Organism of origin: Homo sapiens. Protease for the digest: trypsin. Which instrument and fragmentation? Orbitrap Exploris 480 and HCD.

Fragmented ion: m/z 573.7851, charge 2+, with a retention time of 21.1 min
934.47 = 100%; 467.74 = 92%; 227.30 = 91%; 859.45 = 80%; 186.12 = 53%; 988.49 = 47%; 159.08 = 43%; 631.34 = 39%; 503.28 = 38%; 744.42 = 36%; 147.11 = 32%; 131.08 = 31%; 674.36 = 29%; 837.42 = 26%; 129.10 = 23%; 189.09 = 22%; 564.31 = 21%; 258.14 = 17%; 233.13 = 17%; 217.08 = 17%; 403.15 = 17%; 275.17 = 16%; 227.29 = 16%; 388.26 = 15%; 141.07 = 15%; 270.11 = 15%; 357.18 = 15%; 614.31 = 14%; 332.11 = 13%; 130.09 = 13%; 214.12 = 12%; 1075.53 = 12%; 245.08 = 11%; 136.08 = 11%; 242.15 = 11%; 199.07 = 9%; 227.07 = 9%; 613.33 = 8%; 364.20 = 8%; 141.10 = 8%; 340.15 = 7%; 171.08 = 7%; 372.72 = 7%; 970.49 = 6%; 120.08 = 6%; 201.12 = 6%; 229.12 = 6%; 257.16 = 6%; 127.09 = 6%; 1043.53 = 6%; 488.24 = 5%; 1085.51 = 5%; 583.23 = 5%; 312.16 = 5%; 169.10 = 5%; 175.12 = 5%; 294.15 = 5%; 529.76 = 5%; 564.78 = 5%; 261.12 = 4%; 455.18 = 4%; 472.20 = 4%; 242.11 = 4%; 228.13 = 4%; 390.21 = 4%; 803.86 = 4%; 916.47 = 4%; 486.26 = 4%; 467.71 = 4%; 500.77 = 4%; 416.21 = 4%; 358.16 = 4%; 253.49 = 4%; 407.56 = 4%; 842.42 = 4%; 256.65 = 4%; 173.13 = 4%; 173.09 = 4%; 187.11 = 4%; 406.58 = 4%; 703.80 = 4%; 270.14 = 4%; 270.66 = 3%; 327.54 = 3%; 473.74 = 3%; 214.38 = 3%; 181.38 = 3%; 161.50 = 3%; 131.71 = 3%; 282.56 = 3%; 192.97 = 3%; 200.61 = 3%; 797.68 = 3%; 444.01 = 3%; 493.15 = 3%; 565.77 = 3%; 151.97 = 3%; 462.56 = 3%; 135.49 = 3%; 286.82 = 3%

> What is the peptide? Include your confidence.
ASEDLQDLQK
Estimated probability: 0.99

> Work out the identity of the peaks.
129.10	y(1)-H2O+
130.09	y(1)-NH3+
131.08	a(2)+
141.07	b(2)-H2O+
147.11	y(1)+
159.08	b(2)+
257.16	y(2)-H2O+
258.14	y(2)-NH3+
270.11	b(3)-H2O+
275.17	y(2)+
332.11	internal SED
340.15	internal EDL-H2O
357.18	internal DLQ
358.16	internal EDL
364.20	y(6)-NH3++
372.72	y(6)++
388.26	y(3)+
403.15	b(4)+
472.20	internal DLQD
486.26	y(4)-NH3+
503.28	y(4)+
564.78	prec-H2O++
613.33	y(5)-H2O+
614.31	y(5)-NH3+
631.34	y(5)+
744.42	y(6)+
842.42	y(7)-NH3+
859.45	y(7)+
970.49	y(8)-H2O+
988.49	y(8)+
1075.53	y(9)+

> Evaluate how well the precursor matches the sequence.
Computed m/z 573.7855, giving -0.7 ppm error.